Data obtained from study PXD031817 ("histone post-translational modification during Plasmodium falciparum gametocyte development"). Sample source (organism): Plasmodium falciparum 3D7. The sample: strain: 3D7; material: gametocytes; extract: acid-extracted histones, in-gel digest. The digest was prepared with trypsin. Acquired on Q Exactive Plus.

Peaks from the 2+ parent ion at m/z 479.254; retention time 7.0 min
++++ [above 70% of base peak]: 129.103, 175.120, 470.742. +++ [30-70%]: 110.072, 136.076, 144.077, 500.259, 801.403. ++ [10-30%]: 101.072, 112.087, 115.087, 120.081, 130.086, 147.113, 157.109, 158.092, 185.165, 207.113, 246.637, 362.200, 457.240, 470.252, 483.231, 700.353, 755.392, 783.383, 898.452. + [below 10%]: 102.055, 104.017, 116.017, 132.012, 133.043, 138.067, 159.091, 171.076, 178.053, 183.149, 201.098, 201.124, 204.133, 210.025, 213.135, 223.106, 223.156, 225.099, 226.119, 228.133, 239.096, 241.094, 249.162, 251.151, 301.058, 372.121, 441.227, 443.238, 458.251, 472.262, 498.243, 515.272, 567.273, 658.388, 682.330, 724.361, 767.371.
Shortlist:
* RTGQGPWR: 99%
Modified residues: none | Share of listed intensity explained: 47% | Bond coverage: 5 of 7 | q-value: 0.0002 | Organism: Plasmodium falciparum
Assignments: imm(Q) 101.072, imm(R-NH3) 112.087, y1-H2O 157.109, y1-NH3 158.092, imm(W) 159.091, y1 175.120, y3-NH3 441.227, b4 443.238, y3 458.251, p-H2O++ 470.252, p-NH3++ 470.742, a5 472.262, b5-NH3 483.231, y4-NH3 498.243, b5 500.259, y4 515.272, y6 700.353, a7 755.392, b7 783.383, y7 801.403